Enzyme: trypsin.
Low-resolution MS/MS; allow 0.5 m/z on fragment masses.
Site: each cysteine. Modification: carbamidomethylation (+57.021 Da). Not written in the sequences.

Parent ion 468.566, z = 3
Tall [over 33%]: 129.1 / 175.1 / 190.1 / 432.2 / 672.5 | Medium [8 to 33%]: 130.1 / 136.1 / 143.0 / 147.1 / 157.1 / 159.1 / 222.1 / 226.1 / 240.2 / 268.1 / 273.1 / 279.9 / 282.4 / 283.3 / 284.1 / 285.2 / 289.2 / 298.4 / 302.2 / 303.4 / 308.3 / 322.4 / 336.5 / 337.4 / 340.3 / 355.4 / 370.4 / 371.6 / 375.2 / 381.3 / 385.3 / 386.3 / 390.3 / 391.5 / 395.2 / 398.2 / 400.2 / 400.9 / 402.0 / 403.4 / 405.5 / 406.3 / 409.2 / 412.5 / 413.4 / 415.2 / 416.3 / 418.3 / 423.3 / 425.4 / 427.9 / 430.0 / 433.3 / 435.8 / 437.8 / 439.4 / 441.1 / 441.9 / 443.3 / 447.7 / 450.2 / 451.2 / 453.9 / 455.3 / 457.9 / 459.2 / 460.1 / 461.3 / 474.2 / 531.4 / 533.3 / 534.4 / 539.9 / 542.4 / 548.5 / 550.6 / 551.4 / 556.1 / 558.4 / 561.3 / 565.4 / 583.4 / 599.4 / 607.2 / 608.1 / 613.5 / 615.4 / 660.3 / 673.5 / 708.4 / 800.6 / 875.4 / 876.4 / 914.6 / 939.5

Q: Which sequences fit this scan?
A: (ac)-M(ox)NWNKGGPGTKR
Conf.: 0.99
Next best: -

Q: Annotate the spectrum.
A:
ion	m/z
y1+	175.1
y4+	461.3
y5+	558.4
y6++	308.3
y7+	672.5
y8+	800.6
y8++	400.9
y9+	914.6
y9++	457.9
b1+	190.1
b6++	395.2
y1-H2O+	157.1
y2-H2O+	285.2
y4-H2O+	443.3
y6+ or b11++	615.4
imm W	159.1
y7+ 13C	673.5

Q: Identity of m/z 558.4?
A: m/z 558.4 = y5+; the last 5 residues (PGTKR), charge 1+.

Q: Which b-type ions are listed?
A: b1 and b6.

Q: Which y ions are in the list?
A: y1, y4, y5, y6, y7, y8 and y9.

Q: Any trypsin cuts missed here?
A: n = 2; after K5 and K11.